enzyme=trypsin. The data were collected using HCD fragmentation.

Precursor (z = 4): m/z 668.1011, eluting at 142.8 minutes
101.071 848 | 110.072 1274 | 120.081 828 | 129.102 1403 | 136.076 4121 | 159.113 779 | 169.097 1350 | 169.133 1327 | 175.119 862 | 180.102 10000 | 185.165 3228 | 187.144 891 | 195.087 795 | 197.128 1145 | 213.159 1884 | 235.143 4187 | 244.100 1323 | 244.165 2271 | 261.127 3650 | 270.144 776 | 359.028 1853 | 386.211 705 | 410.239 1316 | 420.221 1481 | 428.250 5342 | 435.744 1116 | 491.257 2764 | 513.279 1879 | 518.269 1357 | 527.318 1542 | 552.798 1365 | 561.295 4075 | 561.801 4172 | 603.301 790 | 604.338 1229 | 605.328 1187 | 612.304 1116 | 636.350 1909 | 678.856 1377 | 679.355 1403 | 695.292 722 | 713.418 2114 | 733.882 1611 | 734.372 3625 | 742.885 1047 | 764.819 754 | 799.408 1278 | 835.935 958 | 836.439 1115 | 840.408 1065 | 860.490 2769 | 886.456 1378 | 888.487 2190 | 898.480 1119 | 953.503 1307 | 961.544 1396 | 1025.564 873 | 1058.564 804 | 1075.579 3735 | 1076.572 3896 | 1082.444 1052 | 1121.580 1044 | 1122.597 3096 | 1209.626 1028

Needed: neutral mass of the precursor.
Computed: 2668.375 Da. Method: (m/z − 1.00728) × 4.

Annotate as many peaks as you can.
{"175.12": "y1", "420.22": "y4", "491.26": "y5", "604.34": "y6", "888.49": "y9", "1025.56": "y10", "513.28": "y10²⁺", "1122.60": "y11", "561.80": "y11²⁺", "1209.63": "y12", "605.33": "y12²⁺", "678.86": "y13²⁺", "742.89": "y14²⁺", "835.94": "y16²⁺", "886.46": "y17²⁺", "799.41": "b7", "898.48": "b8", "435.74": "y9-H2O²⁺", "552.80": "y11-H2O²⁺", "733.88": "y14-H2O²⁺", "734.37": "y14-NH3²⁺", "235.14": "a2", "101.07": "imm Q", "110.07": "imm H", "120.08": "imm F", "136.08": "imm Y", "679.36": "y13²⁺ iso1", "836.44": "y16²⁺ iso1"}

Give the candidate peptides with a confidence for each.
YVGHKDVVTSVQFSPHGNLLASASR
Chance of being right: 99%

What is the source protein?
POC1 centriolar protein homolog B (POC1B, Q8TC44), residues 56 to 80.

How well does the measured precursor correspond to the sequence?
We calculate m/z 668.1003, so the error is +1.2 ppm.

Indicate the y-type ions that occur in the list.
y1, y4, y5, y6, y9, y10, y11, y12, y13, y14, y16 and y17.

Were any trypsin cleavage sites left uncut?
1 (after K5).